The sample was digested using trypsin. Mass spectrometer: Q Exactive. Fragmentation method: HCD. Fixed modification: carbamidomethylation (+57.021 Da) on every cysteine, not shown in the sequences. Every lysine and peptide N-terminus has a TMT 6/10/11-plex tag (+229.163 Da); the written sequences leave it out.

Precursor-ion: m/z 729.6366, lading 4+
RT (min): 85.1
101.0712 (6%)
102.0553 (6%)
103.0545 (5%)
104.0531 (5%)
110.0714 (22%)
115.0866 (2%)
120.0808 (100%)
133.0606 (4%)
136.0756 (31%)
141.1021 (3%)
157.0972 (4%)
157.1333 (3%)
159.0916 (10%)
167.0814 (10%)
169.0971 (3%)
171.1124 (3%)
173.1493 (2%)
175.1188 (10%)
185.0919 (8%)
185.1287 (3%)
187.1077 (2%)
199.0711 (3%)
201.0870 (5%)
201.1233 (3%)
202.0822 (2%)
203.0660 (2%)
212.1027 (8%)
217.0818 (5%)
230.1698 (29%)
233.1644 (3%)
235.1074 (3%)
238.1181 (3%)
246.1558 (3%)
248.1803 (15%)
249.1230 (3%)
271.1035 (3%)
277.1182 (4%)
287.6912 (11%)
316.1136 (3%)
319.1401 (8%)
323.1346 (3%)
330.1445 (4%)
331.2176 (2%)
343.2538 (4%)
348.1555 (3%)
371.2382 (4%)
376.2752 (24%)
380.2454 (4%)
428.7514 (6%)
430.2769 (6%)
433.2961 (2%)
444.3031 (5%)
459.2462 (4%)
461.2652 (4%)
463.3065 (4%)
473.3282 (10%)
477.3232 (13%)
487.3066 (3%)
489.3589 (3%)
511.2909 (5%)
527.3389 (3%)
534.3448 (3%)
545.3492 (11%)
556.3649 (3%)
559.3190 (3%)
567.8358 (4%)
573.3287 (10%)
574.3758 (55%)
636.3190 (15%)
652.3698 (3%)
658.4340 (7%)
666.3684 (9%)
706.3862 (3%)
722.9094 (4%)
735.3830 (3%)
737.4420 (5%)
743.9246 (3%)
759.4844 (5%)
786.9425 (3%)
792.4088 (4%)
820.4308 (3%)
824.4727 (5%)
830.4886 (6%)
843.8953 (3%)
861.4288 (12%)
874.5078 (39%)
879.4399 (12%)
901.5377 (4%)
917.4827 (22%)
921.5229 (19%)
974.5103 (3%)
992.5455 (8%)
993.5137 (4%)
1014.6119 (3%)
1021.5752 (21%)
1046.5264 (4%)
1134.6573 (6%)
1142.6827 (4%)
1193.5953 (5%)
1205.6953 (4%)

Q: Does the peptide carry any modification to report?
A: Nope.

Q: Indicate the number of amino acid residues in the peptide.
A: It contains 24 residues.

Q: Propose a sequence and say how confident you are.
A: TLTLTDFLAEDSGGSSVAPSYPTK
ID confidence: 99%

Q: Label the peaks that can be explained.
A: 102.0553: imm. E, 120.0808: imm. F, 136.0756: imm. Y, 141.1021: internal-AP-28, 157.0972: internal-PS-28, 157.1333: internal-LA-28, 167.0814: internal-PS-18, 169.0971: internal-AP, 171.1124: internal-VA, 185.0919: internal-PS, 185.1287: internal-LA, 187.1077: internal-SV, 199.0711: internal-TD-18, 201.0870: internal-AE, 202.0822: internal-SGG, 203.0660: internal-DS, 217.0818: internal-TD, 230.1698: cleaved tag, 287.6912: y3^2+, 316.1136: internal-AED, 330.1445: internal-PSY-18, 331.2176: b1, 348.1555: internal-PSY, 376.2752: y1, 444.3031: b2, 461.2652: y6^2+, 477.3232: y2, 527.3389: b3-18, 545.3492: b3, 556.3649: y3-18, 574.3758: y3, 658.4340: b4, 737.4420: y4, 759.4844: b5, 824.4727: y5, 874.5078: b6, 921.5229: y6, 1021.5752: b7, 1134.6573: b8, 1205.6953: b9